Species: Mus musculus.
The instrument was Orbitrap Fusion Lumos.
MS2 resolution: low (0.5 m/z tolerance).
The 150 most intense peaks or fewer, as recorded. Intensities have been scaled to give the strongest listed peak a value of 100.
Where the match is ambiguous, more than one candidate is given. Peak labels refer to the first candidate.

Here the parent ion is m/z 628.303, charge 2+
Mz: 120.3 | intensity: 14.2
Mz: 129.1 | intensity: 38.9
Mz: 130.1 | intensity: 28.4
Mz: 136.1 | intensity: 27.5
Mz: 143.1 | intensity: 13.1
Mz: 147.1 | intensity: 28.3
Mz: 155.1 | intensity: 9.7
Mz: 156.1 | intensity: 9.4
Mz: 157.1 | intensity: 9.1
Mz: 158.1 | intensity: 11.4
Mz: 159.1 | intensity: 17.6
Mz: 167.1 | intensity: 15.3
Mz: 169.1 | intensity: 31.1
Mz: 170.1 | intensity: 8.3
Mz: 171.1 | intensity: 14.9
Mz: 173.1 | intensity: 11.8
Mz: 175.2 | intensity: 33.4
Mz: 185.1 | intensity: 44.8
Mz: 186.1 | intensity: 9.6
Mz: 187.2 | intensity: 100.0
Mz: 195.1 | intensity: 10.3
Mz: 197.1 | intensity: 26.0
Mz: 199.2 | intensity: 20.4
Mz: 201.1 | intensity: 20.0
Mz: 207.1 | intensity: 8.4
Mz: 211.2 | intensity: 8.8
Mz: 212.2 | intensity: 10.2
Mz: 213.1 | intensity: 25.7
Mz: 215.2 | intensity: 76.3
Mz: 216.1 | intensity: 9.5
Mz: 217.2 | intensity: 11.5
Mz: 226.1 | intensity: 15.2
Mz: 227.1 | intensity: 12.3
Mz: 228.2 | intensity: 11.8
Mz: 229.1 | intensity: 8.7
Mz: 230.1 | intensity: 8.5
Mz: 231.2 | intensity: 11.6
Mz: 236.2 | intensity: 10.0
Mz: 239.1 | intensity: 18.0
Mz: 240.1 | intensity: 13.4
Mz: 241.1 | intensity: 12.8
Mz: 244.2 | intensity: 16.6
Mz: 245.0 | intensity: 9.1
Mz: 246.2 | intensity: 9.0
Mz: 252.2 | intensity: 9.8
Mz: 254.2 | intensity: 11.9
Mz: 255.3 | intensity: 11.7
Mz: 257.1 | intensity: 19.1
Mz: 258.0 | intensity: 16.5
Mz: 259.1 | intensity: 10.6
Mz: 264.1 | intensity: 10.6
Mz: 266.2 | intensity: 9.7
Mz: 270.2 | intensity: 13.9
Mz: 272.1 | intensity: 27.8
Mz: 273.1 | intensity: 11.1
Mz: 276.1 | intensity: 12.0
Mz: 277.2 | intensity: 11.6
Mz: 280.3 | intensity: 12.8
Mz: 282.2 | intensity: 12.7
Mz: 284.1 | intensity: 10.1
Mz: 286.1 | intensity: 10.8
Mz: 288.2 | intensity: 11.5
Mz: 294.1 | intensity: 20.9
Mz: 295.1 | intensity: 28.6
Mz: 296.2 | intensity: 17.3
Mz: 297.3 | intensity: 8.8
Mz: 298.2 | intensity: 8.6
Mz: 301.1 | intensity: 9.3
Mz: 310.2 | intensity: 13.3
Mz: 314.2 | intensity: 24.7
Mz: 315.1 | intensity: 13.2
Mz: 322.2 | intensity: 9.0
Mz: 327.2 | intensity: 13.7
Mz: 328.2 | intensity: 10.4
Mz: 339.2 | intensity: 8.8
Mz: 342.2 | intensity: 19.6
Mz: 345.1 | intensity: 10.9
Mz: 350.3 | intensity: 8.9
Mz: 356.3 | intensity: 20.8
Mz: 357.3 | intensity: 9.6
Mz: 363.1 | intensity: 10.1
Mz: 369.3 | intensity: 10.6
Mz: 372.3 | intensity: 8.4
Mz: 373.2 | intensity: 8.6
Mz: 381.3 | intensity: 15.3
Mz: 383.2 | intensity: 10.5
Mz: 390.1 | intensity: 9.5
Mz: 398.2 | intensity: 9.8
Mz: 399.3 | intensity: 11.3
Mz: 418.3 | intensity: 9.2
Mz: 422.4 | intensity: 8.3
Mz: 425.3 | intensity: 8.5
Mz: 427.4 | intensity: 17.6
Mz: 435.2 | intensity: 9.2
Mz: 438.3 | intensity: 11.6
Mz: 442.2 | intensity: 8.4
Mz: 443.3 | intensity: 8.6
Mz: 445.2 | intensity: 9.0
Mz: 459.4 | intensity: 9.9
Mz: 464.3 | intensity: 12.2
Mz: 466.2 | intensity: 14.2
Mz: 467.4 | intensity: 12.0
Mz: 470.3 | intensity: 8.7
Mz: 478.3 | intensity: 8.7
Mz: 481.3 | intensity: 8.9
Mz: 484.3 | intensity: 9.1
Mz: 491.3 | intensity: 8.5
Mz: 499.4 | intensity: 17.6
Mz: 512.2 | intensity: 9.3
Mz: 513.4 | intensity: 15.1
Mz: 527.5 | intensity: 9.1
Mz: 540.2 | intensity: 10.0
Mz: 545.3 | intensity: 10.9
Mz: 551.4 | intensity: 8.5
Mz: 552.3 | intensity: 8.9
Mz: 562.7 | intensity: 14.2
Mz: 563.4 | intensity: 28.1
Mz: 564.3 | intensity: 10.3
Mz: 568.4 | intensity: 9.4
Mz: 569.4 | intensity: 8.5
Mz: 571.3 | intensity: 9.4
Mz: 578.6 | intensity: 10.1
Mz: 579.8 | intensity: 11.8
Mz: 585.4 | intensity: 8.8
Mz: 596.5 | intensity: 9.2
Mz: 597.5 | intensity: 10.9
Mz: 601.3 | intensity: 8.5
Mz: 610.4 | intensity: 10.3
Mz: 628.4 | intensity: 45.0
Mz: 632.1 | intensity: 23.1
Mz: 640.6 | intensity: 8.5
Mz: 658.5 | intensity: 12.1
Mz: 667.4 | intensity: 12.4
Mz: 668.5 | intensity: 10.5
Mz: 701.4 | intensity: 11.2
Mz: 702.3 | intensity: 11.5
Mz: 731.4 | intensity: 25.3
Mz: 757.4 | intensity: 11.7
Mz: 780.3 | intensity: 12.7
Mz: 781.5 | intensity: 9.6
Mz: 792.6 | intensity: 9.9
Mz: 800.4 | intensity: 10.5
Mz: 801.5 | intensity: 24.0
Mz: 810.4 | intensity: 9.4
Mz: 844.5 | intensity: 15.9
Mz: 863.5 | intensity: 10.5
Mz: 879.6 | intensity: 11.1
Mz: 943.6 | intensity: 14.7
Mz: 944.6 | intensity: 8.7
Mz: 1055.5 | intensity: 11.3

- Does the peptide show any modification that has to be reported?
  Yes. On the peptide: phosphorylation on S6 and oxidation on M10.

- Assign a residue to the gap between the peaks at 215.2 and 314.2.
  With a residue mass of 99.1, valine (V) matches the gap of 99.0.

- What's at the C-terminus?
  Residue: lysine (K).

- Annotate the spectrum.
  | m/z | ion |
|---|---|
| 129.1 | y1-H2O |
| 147.1 | y1 |
| 187.2 | a2 |
| 197.1 | b2-H2O |
| 215.2 | b2 |
| 276.1 | y2-H2O |
| 294.1 | y2 |
| 314.2 | b3 |
| 399.3 | a4 |
| 466.2 | y4 |

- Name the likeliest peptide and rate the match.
  1. TLVLVS[Phospho]PGDM[Oxidation]K: 99%

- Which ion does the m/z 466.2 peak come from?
  The signal at m/z 466.2 corresponds to y4, namely the last 4 residues (GDMK), charge 1+.

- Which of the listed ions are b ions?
  b2 and b3.

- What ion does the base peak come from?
  Identity of m/z 187.2: a2 - the first 2 residues (TL), charge 1+, minus CO.

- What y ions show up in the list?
  y1, y2 and y4.